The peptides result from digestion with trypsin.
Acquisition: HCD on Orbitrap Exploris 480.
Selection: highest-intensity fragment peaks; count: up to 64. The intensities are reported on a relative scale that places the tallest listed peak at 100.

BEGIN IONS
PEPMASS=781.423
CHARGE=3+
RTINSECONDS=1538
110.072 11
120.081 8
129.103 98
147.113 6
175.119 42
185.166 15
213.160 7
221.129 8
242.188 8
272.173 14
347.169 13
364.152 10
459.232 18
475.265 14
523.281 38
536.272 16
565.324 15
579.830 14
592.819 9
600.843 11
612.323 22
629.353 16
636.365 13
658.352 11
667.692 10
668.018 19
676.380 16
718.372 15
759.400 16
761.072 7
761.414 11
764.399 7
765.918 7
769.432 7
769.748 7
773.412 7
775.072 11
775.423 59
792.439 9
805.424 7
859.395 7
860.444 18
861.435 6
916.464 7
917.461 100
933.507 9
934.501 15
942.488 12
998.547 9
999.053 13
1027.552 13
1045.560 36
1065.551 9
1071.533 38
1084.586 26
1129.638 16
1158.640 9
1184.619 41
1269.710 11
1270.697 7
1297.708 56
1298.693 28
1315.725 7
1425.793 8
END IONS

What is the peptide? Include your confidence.
LVEDRLSEELLKGTFHKGDR
Est. probability: 0.99

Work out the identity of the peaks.
110.072 = immonium H, 120.081 = immonium F, 175.119 = y1, 185.166 = a2, 213.160 = b2, 242.188 = internal LK, 347.169 = y3, 459.232 = y8(2+), 475.265 = y4, 523.281 = y9(2+), 536.272 = b9(2+), 579.830 = y10(2+), 592.819 = b10(2+), 612.323 = y5, 636.365 = y11(2+), 667.692 = y17(3+), 759.400 = y6, 775.423 = precursor-H2O(3+), 792.439 = b14(2+), 860.444 = y7, 917.461 = y8, 934.501 = b16(2+), 942.488 = b8, 998.547 = b17(2+), 999.053 = b17(2+)+i, 1027.552 = y9-H2O, 1045.560 = y9, 1065.551 = y18(2+), 1071.533 = b9, 1084.586 = b19(2+), 1158.640 = y10, 1184.619 = b10, 1269.710 = a11, 1297.708 = b11, 1425.793 = b12